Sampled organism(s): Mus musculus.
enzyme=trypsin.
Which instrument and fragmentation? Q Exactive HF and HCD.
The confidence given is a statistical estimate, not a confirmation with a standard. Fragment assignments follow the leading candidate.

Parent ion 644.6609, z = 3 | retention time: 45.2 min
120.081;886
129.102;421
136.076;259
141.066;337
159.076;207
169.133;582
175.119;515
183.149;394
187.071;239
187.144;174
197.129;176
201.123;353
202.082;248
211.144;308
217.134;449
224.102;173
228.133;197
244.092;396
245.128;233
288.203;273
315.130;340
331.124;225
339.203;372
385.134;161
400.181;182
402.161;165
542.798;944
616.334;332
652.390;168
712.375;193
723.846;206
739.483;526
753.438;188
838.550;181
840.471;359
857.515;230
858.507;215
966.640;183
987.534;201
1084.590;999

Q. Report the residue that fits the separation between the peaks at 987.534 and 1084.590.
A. A residue mass of 97.053, that of proline (P), matches the observed gap of 97.056.

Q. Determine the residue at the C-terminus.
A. R, arginine.

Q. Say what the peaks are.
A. 175.119 y1 +R; 652.390 y5; 753.438 y6 +T; 840.471 y7 +S; 987.534 y8 +F; 1084.590 y9 +P; 542.798 y9(2+); 616.334 y10(2+) +F; 187.071 b2 +AD; 159.076 a2; 315.130 internal NEA; 331.124 internal SNE; 402.161 internal SNEA; 120.081 imm F

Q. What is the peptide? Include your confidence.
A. ADLSNEAFPFSTHQLVR
ID confidence: 99%
Lower-ranked matches: none close

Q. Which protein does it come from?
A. Sarcosine dehydrogenase, mitochondrial (Sardh, Q99LB7), residues 701 to 717.